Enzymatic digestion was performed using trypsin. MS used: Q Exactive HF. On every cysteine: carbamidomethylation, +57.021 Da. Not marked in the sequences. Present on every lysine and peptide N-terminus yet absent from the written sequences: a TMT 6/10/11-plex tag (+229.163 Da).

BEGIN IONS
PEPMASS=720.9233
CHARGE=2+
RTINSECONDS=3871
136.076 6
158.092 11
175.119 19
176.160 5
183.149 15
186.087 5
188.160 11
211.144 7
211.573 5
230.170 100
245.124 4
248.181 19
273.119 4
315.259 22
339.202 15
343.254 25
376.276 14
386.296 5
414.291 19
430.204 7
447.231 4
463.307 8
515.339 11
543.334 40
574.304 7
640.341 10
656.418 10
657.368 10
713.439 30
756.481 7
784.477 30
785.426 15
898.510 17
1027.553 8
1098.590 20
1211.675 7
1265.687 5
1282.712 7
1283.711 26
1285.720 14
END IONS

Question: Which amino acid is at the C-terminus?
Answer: R, arginine.

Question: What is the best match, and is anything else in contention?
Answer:
1. LAEIGAPIQGSR: near certain

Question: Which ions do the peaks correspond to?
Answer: 230.17 is tag ion | 543.33 is b3 | 784.48 is b6 | 713.44 is b5 | 343.25 is b1 | 315.26 is a1 | 1098.59 is y11 | 414.29 is b2 | 175.12 is y1 | 898.51 is y9 | 339.20 is int(PIQ) | 183.15 is int(PI-28) | 785.43 is y8 | 158.09 is y1-17 | 515.34 is a3 | 657.37 is y6 | 640.34 is y6-17 | 656.42 is b4 | 1027.55 is y10 | 756.48 is a6 | 211.14 is int(PI) | 430.20 is y4-17 | 386.30 is a2 | 186.09 is int(QG) | 273.12 is int(QGS) | 447.23 is y4 | 245.12 is y2-17

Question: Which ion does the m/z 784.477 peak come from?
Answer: That's b6 at m/z 784.477, in other words the first 6 residues (LAEIGA), charge 1+.

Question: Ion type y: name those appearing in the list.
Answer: y1, y4, y6, y8, y9, y10 and y11.

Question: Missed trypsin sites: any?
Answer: None.

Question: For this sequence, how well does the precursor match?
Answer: Referenced to the computed m/z of 720.9222, the error is +1.5 ppm.